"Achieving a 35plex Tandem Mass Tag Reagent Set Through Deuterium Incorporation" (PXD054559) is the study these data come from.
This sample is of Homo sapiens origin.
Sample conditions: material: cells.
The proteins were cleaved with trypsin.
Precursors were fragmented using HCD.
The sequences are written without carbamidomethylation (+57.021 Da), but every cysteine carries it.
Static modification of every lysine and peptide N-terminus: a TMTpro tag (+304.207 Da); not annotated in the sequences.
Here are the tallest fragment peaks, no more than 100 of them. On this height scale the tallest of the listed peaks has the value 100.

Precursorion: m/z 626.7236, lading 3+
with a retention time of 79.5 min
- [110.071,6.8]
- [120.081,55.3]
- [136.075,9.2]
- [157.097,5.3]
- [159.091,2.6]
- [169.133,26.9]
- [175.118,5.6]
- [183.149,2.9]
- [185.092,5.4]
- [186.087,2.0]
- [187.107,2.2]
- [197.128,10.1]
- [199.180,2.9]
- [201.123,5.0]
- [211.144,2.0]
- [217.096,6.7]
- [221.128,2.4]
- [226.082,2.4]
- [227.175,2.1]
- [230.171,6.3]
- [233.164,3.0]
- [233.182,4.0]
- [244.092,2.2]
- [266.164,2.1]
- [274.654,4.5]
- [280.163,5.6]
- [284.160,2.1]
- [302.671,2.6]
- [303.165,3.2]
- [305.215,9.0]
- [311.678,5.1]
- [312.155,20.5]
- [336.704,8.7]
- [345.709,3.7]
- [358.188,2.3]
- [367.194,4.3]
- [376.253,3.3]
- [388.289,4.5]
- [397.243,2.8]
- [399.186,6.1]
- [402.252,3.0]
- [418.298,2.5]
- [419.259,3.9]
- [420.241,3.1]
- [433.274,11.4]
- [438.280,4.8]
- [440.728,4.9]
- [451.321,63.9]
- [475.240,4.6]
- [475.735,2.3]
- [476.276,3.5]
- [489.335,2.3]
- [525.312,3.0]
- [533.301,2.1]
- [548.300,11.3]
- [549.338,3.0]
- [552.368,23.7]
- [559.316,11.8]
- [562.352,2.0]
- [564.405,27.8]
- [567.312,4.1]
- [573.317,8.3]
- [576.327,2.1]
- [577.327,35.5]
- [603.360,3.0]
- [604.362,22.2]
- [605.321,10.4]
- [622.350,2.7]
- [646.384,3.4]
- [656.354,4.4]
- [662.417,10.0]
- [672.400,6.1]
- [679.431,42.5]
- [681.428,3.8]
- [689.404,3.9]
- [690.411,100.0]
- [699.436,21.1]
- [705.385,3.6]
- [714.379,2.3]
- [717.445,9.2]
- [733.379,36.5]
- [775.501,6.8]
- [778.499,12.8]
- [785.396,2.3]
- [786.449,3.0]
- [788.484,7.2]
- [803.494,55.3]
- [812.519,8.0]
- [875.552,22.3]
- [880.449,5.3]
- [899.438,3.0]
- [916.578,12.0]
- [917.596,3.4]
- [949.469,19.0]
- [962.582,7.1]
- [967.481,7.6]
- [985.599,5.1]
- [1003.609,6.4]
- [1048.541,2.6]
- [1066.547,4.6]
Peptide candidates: {"NGTLILSPVDIK": "almost certain, 99%"}
Modified residues: only the fixed ones
Elemental formula: C73[13C]14H150N16[15N]4O24
Precursor mass error: +0.4 ppm
Share of listed intensity explained: 54%
Stretches of unproven order: none
Ions assigned: int(SP-28) at 157.10; int(PV-28) at 169.13; int(SP) at 185.09; int(PV) at 197.13; int(LI-28) at 199.18; int(LS) at 201.12; int(LI) at 227.18; int(SPV) at 284.16; intact tag at 305.22; int(PVD) at 312.16; int(LSPV) at 397.24; int(SPVD) at 399.19; b1 at 419.26; y5^2 at 438.28; y1 at 451.32; b2 at 476.28; b3-18 at 559.32; y2 at 564.41; b3 at 577.33; a4 at 662.42; b4-18 at 672.40; y3 at 679.43; b4 at 690.41; a5 at 775.50; y4 at 778.50; b5 at 803.49; y5 at 875.55; b6 at 916.58; y6 at 962.58; b7-18 at 985.60; b7 at 1003.61